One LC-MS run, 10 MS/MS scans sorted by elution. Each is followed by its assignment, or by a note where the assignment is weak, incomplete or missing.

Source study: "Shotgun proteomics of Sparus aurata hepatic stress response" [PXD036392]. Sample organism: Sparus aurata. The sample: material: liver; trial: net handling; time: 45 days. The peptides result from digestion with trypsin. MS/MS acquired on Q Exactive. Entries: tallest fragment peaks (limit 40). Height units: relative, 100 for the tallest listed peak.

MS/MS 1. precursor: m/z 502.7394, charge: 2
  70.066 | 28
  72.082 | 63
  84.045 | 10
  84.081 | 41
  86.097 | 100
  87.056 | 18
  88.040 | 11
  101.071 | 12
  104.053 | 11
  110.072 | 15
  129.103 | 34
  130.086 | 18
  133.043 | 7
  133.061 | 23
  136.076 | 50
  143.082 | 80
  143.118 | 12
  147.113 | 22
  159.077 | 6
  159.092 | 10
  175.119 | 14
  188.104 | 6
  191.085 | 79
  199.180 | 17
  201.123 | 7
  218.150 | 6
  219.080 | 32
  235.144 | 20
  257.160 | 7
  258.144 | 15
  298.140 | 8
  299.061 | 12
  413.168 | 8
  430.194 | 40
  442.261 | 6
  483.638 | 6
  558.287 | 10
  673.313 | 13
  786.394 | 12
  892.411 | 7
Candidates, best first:
1. SMLDKPAEN, probability 0.99
Matched peaks:
86.10  L/I immonium
191.09  a_2
84.08  K-17 immonium
430.19  y_4
219.08  b_2
70.07  P immonium
133.06  y_1
87.06  N immonium
673.31  y_6
786.39  y_7
104.05  M immonium
88.04  D immonium
558.29  y_5
84.05  E-18 immonium
298.14  int(PAE)
413.17  y_4-17

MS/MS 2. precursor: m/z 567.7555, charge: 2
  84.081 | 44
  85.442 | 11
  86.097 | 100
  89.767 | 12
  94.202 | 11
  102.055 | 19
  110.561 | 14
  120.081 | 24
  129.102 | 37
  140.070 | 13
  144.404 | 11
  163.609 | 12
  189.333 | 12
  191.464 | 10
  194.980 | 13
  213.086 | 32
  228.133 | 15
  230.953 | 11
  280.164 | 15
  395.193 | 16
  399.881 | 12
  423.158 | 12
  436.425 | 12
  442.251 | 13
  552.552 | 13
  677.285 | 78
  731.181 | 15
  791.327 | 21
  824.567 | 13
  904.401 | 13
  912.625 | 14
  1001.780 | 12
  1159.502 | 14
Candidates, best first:
1. ETLNPNMC(cam)R, probability 0.90
Matched peaks:
86.10  L/I immonium
677.29  y_5
213.09  b_2-18
791.33  y_6
102.06  a_1
904.40  y_7

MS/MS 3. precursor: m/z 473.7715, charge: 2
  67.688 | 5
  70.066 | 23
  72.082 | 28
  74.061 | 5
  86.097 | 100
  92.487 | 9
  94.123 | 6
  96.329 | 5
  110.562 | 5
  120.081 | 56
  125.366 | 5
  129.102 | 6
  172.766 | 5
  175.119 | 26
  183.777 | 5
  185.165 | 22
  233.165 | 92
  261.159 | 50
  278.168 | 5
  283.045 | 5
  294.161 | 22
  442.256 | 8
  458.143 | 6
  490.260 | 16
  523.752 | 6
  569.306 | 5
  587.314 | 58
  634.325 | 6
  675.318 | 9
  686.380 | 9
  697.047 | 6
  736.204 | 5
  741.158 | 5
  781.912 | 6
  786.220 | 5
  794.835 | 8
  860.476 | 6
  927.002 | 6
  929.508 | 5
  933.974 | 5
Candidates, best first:
1. FIVPSVER, probability 0.95
Matched peaks:
86.10  L/I immonium
233.17  a_2
587.31  y_5
120.08  F immonium
261.16  b_2
72.08  V immonium
175.12  y_1
70.07  P immonium
294.16  y_5^2
490.26  y_4
686.38  y_6
569.31  y_5-18

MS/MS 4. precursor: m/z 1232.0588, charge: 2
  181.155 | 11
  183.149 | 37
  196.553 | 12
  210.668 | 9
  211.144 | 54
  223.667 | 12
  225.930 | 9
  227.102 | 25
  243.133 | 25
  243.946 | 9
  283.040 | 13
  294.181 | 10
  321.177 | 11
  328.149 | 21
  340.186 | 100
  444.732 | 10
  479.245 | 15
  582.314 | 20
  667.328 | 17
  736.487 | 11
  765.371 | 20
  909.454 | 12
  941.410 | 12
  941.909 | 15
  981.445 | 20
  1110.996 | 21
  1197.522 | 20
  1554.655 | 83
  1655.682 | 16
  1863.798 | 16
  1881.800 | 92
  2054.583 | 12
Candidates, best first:
1. LEPLEPETPMETDSESGAASASSK, probability 0.90
Matched peaks:
340.19  b_3
1881.80  y_19
1554.66  y_16
211.14  int(PL)
183.15  int(PL-28)
243.13  b_2
227.10  int(EP)
328.15  int(PET)
1111.00  y_22^2
765.37  y_9
582.31  b_5
1197.52  y_13
981.45  y_11
667.33  int(PLEPET)
1863.80  y_19-18
941.91  y_19^2 13C
479.25  y_5
909.45  b_8
941.41  y_19^2
321.18  y_3

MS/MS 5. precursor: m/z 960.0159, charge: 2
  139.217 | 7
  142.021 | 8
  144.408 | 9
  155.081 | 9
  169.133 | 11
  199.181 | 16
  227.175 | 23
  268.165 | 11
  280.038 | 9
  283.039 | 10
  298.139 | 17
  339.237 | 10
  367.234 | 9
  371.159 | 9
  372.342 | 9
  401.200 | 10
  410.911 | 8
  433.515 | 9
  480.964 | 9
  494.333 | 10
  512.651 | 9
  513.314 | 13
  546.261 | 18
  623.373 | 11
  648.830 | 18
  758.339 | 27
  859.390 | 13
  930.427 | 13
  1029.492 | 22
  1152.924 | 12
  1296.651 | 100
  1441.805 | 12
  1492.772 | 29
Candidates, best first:
1. LIAEPVPGIVATPDEGNAR, probability 0.90
Matched peaks:
1296.65  y_13
1492.77  y_15
758.34  y_7
227.18  b_2
1029.49  y_10
546.26  y_5
648.83  y_13^2
298.14  int(AEP)
199.18  a_2
859.39  y_8
930.43  y_9
268.17  int(PGI)
623.37  b_6
155.08  int(PG)
367.23  int(VPGI)

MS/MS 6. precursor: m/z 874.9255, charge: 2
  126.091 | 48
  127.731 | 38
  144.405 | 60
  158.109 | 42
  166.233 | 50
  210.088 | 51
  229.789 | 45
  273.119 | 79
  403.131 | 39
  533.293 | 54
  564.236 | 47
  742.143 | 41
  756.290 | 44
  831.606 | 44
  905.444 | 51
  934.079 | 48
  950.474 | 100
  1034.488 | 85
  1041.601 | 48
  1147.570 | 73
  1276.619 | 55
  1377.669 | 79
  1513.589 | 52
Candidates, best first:
1. SGQVTELEDSWITQR, probability 0.90
Matched peaks:
1034.49  y_8
273.12  b_3
1377.67  y_11
1147.57  y_9
1276.62  y_10
905.44  y_7

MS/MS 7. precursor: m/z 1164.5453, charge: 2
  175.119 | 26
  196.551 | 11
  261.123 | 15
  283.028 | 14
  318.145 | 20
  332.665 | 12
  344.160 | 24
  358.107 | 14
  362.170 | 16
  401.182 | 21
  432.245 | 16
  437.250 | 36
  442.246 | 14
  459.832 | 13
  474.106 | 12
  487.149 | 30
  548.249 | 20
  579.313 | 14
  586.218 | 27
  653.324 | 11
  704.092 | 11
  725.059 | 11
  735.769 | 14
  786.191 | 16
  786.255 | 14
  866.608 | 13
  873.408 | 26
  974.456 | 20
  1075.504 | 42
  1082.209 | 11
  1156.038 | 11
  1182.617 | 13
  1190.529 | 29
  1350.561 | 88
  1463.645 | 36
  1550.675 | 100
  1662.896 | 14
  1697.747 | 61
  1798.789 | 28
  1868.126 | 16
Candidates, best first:
1. VLGPYTFSIC(cam)DTTGYTDYVR, probability 0.99
Matched peaks:
1550.68  y_13
1350.56  y_11
1697.75  y_14
1075.50  y_9
437.25  y_3
1463.65  y_12
1190.53  y_10
1798.79  y_15
873.41  y_7
175.12  y_1
344.16  int(PYT-18)
974.46  y_8
318.15  int(GPY)
362.17  int(PYT)
261.12  int(PY)
1156.04  precursor-17^2
653.32  y_5

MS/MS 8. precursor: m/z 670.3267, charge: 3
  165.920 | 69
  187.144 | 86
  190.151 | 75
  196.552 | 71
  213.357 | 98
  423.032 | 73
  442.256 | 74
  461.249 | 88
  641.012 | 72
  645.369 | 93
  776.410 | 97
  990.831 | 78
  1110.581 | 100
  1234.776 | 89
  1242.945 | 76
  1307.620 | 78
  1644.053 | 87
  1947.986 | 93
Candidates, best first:
1. TIQEC(cam)QTGAMLMAIWQK, probability 0.60
Matched peaks:
776.41  y_6
645.37  y_5
461.25  y_3
187.14  a_2

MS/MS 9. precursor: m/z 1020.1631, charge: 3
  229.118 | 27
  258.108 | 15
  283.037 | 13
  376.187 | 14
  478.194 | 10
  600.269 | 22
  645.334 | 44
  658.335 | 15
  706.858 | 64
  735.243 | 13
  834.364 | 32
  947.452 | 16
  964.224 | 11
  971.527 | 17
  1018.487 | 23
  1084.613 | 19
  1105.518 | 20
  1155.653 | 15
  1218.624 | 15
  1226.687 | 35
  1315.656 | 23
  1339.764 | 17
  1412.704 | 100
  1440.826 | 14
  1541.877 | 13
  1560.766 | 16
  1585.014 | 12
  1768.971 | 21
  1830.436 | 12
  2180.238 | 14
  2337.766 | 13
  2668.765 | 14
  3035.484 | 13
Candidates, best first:
1. DIFSQYASLTGTQSFPPLSALAYHQC(cam)R, probability 0.90
Matched peaks:
1412.70  y_12
706.86  y_12^2
834.36  y_6
229.12  b_2
1315.66  y_11
1018.49  y_8
600.27  y_4
1105.52  y_9
947.45  y_7
658.34  y_11^2
376.19  b_3

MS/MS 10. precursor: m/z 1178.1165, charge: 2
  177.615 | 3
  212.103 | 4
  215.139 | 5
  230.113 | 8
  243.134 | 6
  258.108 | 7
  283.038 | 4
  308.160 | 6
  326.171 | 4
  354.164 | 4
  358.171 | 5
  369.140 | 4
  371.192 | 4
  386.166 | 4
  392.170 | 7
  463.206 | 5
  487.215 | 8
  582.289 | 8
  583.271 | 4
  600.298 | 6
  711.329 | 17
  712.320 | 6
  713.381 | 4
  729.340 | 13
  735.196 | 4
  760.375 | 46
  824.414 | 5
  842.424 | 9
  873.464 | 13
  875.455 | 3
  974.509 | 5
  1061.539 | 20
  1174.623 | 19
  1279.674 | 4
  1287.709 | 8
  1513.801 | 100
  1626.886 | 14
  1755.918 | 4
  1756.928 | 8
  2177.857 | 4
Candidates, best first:
1. ELTQQELPEILSTLPSLAGC(cam)R, probability 0.99
Matched peaks:
1513.80  y_14
760.38  y_7
1061.54  y_10
1174.62  y_11
711.33  b_6-18
1626.89  y_15
873.46  y_8
729.34  b_6
842.42  b_7
1756.93  y_16 13C
582.29  b_5-18
230.11  int(TQ)
487.22  int(TQQE)
1287.71  y_12
392.17  y_3
258.11  int(QE)
712.32  b_6-17
600.30  b_5
243.13  b_2
824.41  b_7-18
463.21  y_4
215.14  a_2
358.17  int(TQQ)
974.51  y_9
386.17  int(QQE)
212.10  int(TQ-18)
1755.92  y_16
371.19  int(QEL)
583.27  b_5-17
326.17  b_3-18